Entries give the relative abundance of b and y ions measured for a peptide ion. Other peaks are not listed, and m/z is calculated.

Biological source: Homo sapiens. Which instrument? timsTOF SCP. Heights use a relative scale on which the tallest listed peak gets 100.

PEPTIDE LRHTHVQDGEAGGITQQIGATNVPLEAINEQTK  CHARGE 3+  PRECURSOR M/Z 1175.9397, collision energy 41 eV
376.219 | 57% y3
505.262 | 93% y4
732.389 | 49% y6
744.426 | 8% b6
913.486 | 80% y17^2
932.468 | 61% y8
971.498 | 100% b18^2
987.512 | 58% b8
1142.605 | 82% y10
1177.122 | 32% y23^2

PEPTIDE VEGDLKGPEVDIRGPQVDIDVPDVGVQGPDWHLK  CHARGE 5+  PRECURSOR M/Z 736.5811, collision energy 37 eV
260.197 | 62% y2
286.140 | 49% b3
397.256 | 13% y3
398.211 | 79% y6^2
490.751 | 72% y8^2
540.285 | 100% y9^2
568.796 | 6% y10^2
583.335 | 44% y4
618.330 | 62% y11^2
642.346 | 40% b6
699.367 | 45% b7
724.370 | 56% y13^2
773.904 | 51% y14^2
781.912 | 14% b15^2
795.415 | 47% y6
796.420 | 59% b8
852.436 | 45% y7
925.463 | 39% b9
980.495 | 67% y8
1059.037 | 61% y19^2
1067.045 | 72% b20^2
1136.585 | 41% y10
1139.558 | 32% b11

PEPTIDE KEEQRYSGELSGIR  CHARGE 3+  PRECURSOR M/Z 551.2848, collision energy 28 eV
288.203 | 98% y2
387.187 | 47% b3
432.257 | 100% y4
461.225 | 63% b7^2
545.341 | 46% y5
554.257 | 79% b9^2
610.799 | 28% b10^2
633.333 | 100% y11^2
674.383 | 37% y6
697.855 | 64% y12^2
731.405 | 44% y7
762.376 | 88% y13^2
818.437 | 71% y8

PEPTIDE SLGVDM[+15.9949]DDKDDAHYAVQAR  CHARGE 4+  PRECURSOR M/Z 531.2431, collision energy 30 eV
246.156 | 48% y2
374.215 | 49% y3
422.725 | 85% y7^2
458.243 | 65% y8^2
473.283 | 62% y4
515.757 | 54% y9^2
544.320 | 87% y5
573.270 | 100% y10^2
637.318 | 69% y11^2
694.831 | 93% y12^2
707.383 | 73% y6
825.862 | 63% y14^2
844.442 | 37% y7
849.329 | 36% b8
874.875 | 6% b16^2
883.376 | 59% y15^2

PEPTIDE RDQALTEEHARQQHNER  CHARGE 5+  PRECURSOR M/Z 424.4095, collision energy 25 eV
272.135 | 34% b2
278.135 | 62% y4^2
400.194 | 79% b3
418.204 | 45% y3
471.231 | 46% b4
472.228 | 33% b8^2
519.763 | 100% y8^2
555.263 | 51% y4
588.292 | 93% y9^2
652.814 | 75% y10^2
717.335 | 74% y11^2
767.859 | 80% y12^2

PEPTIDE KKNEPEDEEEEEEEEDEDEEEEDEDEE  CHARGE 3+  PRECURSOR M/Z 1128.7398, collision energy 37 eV
277.103 | 50% y2
392.130 | 45% y3
485.727 | 68% b8^2
500.283 | 47% b4
521.173 | 69% y4
550.249 | 91% b9^2
614.770 | 58% b10^2
679.291 | 100% b11^2
743.813 | 77% b12^2
765.242 | 60% y6
872.855 | 93% b14^2
894.285 | 38% y7
937.377 | 47% b15^2
1023.327 | 27% y8
1245.967 | 46% b20^2

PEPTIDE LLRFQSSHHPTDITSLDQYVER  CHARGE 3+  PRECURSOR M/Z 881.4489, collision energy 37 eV
553.796 | 100% b9^2
658.404 | 43% b5
694.352 | 68% y5
710.360 | 7% b12^2
766.902 | 98% b13^2
768.881 | 78% y13^2
969.526 | 29% b8
974.997 | 34% b17^2
1120.558 | 45% b19^2

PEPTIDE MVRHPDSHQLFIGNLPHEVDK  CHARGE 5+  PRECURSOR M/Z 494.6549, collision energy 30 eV
361.208 | 47% y3
387.217 | 48% b3
412.198 | 61% b7^2
480.727 | 77% b8^2
504.759 | 55% y9^2
524.276 | 28% b4
544.756 | 100% b9^2
627.310 | 37% y5
724.362 | 14% y6
823.388 | 34% b7
951.489 | 23% y8
1008.511 | 29% y9

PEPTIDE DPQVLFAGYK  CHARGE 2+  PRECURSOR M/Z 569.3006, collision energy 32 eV
310.176 | 68% y2
341.146 | 71% b3
367.198 | 54% y3
438.235 | 86% y4
440.214 | 90% b4
553.298 | 92% b5
585.303 | 57% y5
698.387 | 45% y6
771.404 | 53% b7
797.456 | 100% y7
828.425 | 78% b8
925.514 | 20% y8